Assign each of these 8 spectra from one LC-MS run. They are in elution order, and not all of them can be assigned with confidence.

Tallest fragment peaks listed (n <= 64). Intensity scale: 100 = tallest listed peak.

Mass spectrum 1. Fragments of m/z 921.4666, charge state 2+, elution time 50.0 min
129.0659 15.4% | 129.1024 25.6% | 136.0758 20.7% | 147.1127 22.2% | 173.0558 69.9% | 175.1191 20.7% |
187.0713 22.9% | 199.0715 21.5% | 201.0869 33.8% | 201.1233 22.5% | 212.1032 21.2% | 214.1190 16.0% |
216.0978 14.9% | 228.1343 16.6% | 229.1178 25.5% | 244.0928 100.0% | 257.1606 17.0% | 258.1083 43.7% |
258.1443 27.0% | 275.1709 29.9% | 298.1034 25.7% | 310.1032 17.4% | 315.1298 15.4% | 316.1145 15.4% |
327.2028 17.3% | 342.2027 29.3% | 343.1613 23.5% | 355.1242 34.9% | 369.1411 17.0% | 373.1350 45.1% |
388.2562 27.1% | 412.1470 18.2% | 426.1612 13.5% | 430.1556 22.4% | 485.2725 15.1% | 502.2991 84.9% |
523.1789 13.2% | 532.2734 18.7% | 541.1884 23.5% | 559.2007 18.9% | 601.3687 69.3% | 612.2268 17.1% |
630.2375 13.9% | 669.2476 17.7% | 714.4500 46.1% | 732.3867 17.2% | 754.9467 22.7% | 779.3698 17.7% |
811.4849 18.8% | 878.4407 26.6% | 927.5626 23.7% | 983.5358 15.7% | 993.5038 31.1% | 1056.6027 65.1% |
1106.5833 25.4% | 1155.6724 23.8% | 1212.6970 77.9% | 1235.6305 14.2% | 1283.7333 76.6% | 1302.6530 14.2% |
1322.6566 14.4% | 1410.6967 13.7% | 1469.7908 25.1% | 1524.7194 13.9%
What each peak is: 502.2991 y4+, 601.3687 y5+, 1056.6027 y9+, 714.4500 y6+, 275.1709 y2+, 388.2562 y3+, 258.1443 y2-NH3+, 129.1024 y1-H2O+, 1155.6724 y10+, 927.5626 y8+, 343.1613 VEN internal, 147.1127 y1+, 669.2476 b8-H2O+, 327.2028 NVI internal, 257.1606 y2-H2O+, 485.2725 y4-NH3+, 216.0978 b3+
Top candidate: SGAE[-18.0106]GSSEVENVIVNLQK
Match confidence: 0.30
Alternatives: SGAEGS[-18.0106]SEVENVIVNLQK (prob. 0.25); SGAEGSS[-18.0106]EVENVIVNLQK (prob. 0.20); SGAEGSSE[-18.0106]VENVIVNLQK (prob. 0.10)
Localization is not certain.
Organism: Acetivibrio thermocellus

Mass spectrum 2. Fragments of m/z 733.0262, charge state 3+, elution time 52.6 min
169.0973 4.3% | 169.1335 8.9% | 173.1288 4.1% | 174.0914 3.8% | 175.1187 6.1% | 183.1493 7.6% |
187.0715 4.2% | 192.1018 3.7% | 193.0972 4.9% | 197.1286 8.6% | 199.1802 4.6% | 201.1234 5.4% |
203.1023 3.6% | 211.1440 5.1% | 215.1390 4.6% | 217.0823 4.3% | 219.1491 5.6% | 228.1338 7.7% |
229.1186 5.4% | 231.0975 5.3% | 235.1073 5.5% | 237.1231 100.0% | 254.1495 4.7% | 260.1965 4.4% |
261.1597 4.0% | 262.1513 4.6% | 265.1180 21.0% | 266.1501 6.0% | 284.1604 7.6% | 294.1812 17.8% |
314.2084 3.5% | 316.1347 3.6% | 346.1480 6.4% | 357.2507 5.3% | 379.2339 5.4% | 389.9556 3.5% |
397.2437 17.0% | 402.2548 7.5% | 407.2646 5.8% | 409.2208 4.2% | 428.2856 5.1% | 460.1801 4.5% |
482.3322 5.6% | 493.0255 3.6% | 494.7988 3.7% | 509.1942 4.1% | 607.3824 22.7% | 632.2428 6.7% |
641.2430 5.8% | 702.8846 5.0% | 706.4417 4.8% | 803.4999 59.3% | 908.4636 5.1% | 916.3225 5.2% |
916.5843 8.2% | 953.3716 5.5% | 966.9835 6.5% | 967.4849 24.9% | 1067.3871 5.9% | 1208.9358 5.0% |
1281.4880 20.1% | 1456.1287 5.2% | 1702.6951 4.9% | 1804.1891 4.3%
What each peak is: 237.1231 a2+, 803.4999 y7+, 607.3824 y5+, 265.1180 b2+, 1281.4880 b11+, 294.1812 y2+, 397.2437 IPVS internal, 169.1335 PV-CO internal, 197.1286 PV internal, 916.5843 y8+, 183.1493 IP-CO internal, 284.1604 PVS internal, 402.2548 y7++, 966.9835 y17++, 266.1501 PVS-H2O internal, 1067.3871 b9+, 407.2646 y3+, 201.1234 SL internal, 229.1186 DI internal, 211.1440 IP internal, 706.4417 y6+, 217.0823 ES internal, 173.1288 SL-CO internal, 261.1597 LF internal, 314.2084 SLL internal
Top candidate: TYTEYESGNVDIPVSLLFK and a sodium ion in place of a proton (+21.982 Da), position not fixed by the fragments
Match confidence: 0.40
Alternatives: something else (prob. 0.60)

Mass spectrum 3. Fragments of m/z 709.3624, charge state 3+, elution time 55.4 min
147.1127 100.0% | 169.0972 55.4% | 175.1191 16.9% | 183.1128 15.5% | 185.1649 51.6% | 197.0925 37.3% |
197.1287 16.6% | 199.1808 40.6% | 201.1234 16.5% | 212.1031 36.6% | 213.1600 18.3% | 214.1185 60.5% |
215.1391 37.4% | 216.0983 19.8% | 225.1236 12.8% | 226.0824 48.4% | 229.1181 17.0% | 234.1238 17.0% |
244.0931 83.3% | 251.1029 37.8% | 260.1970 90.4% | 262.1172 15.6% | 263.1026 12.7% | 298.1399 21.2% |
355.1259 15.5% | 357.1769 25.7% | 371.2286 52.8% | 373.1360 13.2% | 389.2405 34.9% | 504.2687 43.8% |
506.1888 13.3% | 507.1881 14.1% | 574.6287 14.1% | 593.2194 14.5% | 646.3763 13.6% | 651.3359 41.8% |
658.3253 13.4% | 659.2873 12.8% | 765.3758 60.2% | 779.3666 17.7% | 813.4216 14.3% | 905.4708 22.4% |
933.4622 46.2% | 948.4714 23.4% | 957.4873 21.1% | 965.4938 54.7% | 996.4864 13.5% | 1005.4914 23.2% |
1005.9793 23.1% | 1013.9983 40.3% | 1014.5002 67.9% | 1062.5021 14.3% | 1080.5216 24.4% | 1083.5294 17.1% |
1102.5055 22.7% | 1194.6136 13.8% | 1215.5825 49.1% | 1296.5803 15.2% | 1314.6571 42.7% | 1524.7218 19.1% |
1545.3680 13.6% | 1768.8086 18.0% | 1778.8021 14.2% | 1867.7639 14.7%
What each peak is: 147.1127 y1+, 260.1970 y2+, 244.0931 NE internal, 1014.5002 y17++ isotope, 214.1185 b2+, 765.3758 y6+, 965.4938 y8+, 371.2286 y3-H2O+, 185.1649 LV-CO internal, 1215.5825 y10+, 226.0824 NE-H2O internal, 504.2687 y4+, 1314.6571 y11+, 651.3359 y5+, 1013.9983 y17++, 197.0925 b2-NH3+, 389.2405 y3+, 357.1769 NEL internal, 948.4714 y8-NH3+, 1005.4914 y17-NH3++, 1102.5055 y9+, 216.0983 NE-CO internal, 213.1600 LV internal, 234.1238 NF-CO internal, 201.1234 SL internal, 262.1172 NF internal, 183.1128 SL-H2O internal, 355.1259 ENE-H2O internal, 506.1888 NFDE internal, 373.1360 ENE internal, 263.1026 FD internal
Top candidate: VNENELLVLDSLNFDEIK with a sodium ion in place of a proton (+21.982 Da) (unlocalised)
Match confidence: 0.90
Alternatives: none
Organism: Acetivibrio thermocellus

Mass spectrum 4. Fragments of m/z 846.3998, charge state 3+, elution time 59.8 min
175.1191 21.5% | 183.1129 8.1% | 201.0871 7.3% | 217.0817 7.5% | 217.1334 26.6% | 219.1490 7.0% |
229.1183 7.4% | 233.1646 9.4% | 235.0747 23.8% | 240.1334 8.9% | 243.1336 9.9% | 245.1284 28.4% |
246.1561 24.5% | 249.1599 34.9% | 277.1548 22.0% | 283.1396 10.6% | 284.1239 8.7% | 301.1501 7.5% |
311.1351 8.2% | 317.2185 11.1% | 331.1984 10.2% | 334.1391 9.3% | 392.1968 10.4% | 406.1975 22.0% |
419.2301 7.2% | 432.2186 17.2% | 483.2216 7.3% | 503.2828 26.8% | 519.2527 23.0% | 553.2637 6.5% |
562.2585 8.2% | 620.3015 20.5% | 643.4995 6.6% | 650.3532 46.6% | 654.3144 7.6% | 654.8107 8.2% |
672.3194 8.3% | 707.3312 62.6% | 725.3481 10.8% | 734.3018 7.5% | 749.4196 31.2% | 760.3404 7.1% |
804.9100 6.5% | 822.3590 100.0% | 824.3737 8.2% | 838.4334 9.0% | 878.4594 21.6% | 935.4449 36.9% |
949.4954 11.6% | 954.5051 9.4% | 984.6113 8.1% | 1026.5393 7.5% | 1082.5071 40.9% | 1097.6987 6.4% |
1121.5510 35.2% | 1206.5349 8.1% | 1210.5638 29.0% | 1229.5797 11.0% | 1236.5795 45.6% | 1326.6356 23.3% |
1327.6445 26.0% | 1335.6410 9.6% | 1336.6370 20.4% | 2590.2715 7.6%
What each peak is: 822.3590 y8+, 707.3312 y7+, 1082.5071 y10+, 935.4449 y9+, 249.1599 a2+, 1210.5638 b11+, 245.1284 PF internal, 217.1334 PF-CO internal, 1327.6445 y12+ isotope, 246.1561 y2+, 1326.6356 y12+, 519.2527 y5+, 277.1548 b2+, 406.1975 b3+, 175.1191 y1+, 620.3015 y6+, 432.2186 y4+, 1229.5797 y11+, 392.1968 PFF internal, 243.1336 LE internal, 284.1239 DAP internal, 654.8107 y12-H2O++, 217.0817 TD internal, 229.1183 ID internal, 201.0871 EA internal, 553.2637 b4+
Top candidate: YLEFVGDVTDAPFFIDSTSGEAR as its M+1 isotope
Match confidence: 0.99
Alternatives: none
Mods: none; Calculated monoisotopic mass: 2535.1805 Da; Organism: Methanothermobacter thermautotrophicus

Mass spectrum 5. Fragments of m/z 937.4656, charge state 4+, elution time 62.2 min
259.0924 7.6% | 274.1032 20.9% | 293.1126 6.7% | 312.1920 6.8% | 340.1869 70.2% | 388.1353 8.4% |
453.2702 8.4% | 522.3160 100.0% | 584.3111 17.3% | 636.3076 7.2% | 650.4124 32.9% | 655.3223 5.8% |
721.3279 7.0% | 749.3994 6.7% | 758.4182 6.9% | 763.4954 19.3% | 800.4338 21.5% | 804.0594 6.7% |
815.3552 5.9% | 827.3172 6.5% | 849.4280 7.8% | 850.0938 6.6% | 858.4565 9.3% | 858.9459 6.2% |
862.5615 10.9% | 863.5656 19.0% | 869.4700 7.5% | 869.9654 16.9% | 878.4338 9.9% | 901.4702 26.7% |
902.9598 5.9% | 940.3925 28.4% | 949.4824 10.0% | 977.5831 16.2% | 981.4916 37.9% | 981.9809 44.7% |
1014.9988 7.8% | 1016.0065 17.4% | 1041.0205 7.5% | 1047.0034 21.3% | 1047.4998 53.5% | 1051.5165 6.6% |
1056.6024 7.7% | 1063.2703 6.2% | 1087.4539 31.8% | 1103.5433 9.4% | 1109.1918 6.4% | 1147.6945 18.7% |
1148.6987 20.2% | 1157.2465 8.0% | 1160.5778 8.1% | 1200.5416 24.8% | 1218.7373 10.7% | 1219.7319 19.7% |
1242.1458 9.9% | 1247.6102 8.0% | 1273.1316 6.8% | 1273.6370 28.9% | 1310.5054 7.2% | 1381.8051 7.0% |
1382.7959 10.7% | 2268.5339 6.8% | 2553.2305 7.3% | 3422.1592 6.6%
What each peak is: 522.3160 y4+, 340.1869 IPE internal, 1047.4998 y18++ isotope, 981.4916 y17++, 650.4124 y5+, 1087.4539 b8+, 1273.6370 y22++ isotope, 940.3925 b7+, 901.4702 y16++, 1200.5416 b9+, 800.4338 y14++, 1047.0034 y18++, 274.1032 SDA internal, 1148.6987 y10+ isotope, 1219.7319 y11+ isotope, 763.4954 y6+, 863.5656 y7+ isotope, 1147.6945 y10+, 584.3111 PELLM internal, 869.9654 y16-CH4SO++ isotope, 977.5831 y8+, 862.5615 y7+, 1218.7373 y11+, 949.4824 y17-CH4SO++, 1103.5433 y19++, 388.1353 EEE internal, 453.2702 IPEL internal, 1014.9988 y18-CH4SO++, 849.4280 y15-NH3++, 259.0924 EE internal, 869.4700 y16-CH4SO++, 1381.8051 y12+, 1273.1316 y22++, 293.1126 EY internal
Top candidate: LFEEEEYFIPELLMC[+57.0215]SDAM[+15.9949]YAGLDVLKPHIR as its M+2 isotope
Match confidence: 0.90
Alternatives: none
Mods: carbamidomethylation on C15 and oxidation on M19; Calculated monoisotopic mass: 3743.7925 Da; Organism: Acetivibrio thermocellus

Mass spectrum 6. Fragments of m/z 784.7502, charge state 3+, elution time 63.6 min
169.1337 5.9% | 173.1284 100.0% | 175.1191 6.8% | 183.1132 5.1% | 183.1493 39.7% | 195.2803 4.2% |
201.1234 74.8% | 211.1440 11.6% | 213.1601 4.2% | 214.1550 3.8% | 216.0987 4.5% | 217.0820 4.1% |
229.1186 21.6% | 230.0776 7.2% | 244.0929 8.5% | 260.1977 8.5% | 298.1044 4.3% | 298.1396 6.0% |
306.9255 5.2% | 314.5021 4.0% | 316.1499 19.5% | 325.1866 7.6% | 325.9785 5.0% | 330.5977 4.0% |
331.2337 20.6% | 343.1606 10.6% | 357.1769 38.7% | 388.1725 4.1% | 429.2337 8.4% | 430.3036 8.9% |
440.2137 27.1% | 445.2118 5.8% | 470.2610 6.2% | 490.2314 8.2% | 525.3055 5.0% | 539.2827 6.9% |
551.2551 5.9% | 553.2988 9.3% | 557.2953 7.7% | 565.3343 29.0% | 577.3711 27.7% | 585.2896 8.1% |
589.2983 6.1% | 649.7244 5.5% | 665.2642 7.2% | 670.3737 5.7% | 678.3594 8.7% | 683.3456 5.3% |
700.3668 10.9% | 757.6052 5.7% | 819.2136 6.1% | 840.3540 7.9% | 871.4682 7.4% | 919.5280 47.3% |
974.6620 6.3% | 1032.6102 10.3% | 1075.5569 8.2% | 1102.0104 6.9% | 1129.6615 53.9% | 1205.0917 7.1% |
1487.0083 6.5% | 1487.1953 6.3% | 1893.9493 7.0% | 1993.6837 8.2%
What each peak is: 173.1284 a2+, 201.1234 b2+, 1129.6615 y10+, 919.5280 y8+, 183.1493 PI-CO internal, 357.1769 LN[+0.9840]Q internal, 565.3343 y10++, 577.3711 y5+, 440.2137 PIND internal, 229.1186 LN[+0.9840] internal, 331.2337 y3+, 316.1499 IDS internal, 211.1440 PI internal, 700.3668 PINDIF internal, 343.1606 IND internal, 1032.6102 y9+, 553.2988 PINDI internal, 430.3036 y4+, 260.1977 y2+, 244.0929 N[+0.9840]Q internal, 429.2337 b4+, 490.2314 NDIF internal, 557.2953 b5+, 325.1866 PIN internal, 230.0776 ND internal, 539.2827 b5-H2O+, 470.2610 LN[+0.9840]QI internal, 298.1396 IDS-H2O internal, 670.3737 b6+, 183.1132 b2-H2O+, 216.0987 N[+0.9840]Q-CO internal, 213.1601 VL internal
Top candidate: TVLN[+0.9840]QIDSTSYPINDIFVALK
Match confidence: 0.90
Alternatives: none
Mods: deamidation on N4; Calculated monoisotopic mass: 2351.2260 Da; Error: +1.2 ppm; Organism: Acetivibrio thermocellus

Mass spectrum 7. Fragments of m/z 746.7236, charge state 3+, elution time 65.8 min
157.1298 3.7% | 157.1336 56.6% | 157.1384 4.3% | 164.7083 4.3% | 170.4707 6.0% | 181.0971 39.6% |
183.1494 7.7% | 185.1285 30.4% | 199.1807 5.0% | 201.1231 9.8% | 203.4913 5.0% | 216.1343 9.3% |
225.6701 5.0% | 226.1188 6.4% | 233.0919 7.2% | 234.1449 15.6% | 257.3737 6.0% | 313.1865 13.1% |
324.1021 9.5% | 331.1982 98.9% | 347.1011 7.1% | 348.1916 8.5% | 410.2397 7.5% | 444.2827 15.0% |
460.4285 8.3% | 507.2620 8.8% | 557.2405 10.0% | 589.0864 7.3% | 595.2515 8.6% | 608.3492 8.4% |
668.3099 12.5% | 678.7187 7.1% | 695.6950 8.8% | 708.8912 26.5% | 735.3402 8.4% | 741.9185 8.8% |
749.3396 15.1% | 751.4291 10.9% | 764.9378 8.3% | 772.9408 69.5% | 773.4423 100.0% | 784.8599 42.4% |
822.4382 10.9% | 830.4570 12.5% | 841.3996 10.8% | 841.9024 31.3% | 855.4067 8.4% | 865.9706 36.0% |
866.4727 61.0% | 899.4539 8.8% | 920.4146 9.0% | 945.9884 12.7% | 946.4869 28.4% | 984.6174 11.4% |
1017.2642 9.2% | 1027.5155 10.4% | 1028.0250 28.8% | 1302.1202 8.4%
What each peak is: 331.1982 y3+, 866.4727 y18++ isotope, 157.1336 a2+, 865.9706 y18++, 185.1285 b2+, 946.4869 y19++ isotope, 234.1449 y2+, 444.2827 y4+, 313.1865 y3-H2O+, 945.9884 y19++, 830.4570 y17++, 984.6174 y10+, 1027.5155 y20++, 216.1343 y2-H2O+, 348.1916 b3+, 410.2397 PAAGL internal
Top candidate: ALYC[+57.0215]ADPAAGLITAAALILPSK, carrying a calcium ion in place of two protons (+37.947 Da) at an undetermined site
Match confidence: 0.40
Alternatives: something else (prob. 0.60)

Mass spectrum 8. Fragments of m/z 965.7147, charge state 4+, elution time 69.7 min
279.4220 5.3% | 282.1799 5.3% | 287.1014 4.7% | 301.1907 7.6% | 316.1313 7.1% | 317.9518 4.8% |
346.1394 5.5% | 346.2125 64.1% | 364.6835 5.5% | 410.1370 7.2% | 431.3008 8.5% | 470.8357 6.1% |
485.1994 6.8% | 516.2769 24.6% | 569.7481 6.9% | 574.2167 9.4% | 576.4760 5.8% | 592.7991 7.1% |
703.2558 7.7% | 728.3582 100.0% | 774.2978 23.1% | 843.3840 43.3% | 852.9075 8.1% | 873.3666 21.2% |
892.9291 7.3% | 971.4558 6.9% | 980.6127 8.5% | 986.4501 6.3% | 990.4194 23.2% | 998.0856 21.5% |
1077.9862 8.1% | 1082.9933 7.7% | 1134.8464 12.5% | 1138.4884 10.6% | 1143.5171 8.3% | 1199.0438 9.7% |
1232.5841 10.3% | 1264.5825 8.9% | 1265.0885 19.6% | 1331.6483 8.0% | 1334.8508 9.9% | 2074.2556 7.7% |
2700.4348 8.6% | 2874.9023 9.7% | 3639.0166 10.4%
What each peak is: 728.3582 y7+, 346.2125 b3+, 843.3840 y8+, 516.2769 y5+, 990.4194 y9+, 1232.5841 b11+, 574.2167 PMSEE internal, 1143.5171 y20++, 1077.9862 y19++, 1331.6483 b12+, 703.2558 PMSEEE internal, 410.1370 FM[+15.9949]D internal, 316.1313 PMS internal, 485.1994 PDTGN internal, 364.6835 y7++
Top candidate: FVVLPMSEEEAVLQMESLGHTFFVFM[+15.9949]DPDTGNPK as its M+2 isotope
Match confidence: 0.80
Alternatives: FVVLPMSEEEAVLQ[+0.9840]MESLGHTFFVFM[+15.9949]DPDTGNPK as its M+1 isotope (prob. 0.10)
The extra dalton could be deamidation or an isotope peak.
Organism: Coprothermobacter proteolyticus

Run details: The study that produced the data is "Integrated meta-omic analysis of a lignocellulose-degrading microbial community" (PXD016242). Sample details: organism: SEM1b microbial consortium (Ruminiclostridium thermocellum, Coprothermobacter proteolyticus, Methanothermobacter thermautotrophicus and others); material: cells from culture; medium: spruce cellulose medium; time: 13 h. Enzymatic digestion was performed using trypsin. Spectra were acquired by HCD fragmentation; the instrument was Q Exactive.